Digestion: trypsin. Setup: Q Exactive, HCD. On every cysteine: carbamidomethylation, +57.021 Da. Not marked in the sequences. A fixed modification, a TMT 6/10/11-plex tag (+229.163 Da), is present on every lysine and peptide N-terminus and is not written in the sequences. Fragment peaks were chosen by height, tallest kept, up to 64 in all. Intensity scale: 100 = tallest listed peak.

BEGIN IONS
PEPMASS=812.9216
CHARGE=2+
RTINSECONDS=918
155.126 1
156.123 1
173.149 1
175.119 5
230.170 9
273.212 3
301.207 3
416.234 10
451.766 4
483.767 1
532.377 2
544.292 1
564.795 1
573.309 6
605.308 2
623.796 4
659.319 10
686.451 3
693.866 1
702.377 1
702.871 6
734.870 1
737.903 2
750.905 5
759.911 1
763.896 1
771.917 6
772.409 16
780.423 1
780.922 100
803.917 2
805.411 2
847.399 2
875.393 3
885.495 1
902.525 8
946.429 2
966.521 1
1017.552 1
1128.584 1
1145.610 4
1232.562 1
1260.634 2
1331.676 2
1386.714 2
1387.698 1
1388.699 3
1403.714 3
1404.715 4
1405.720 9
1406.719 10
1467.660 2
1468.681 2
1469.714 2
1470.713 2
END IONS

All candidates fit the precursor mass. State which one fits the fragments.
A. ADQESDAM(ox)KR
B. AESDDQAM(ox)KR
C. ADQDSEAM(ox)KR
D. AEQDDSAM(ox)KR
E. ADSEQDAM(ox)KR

Answer: C

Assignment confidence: firm, 99%
Peak annotations: y_1 at 175.12, cleaved tag at 230.17, a_1 at 273.21, b_1 at 301.21, b_2 at 416.23, y_6-CH4SO++ at 451.77, y_6++ at 483.77, y_2 at 532.38, b_3 at 544.29, y_8-CH4SO++ at 573.31, y_8++ at 605.31, b_4 at 659.32, y_4-CH4SO at 686.45, precursor-CH4SO++ at 780.92, precursor-H2O++ at 803.92, a_6 at 847.40, b_6 at 875.39, y_6-CH4SO at 902.53, b_7 at 946.43, y_6 at 966.52, y_7-CH4SO at 1017.55, y_8-CH4SO at 1145.61, y_9-CH4SO at 1260.63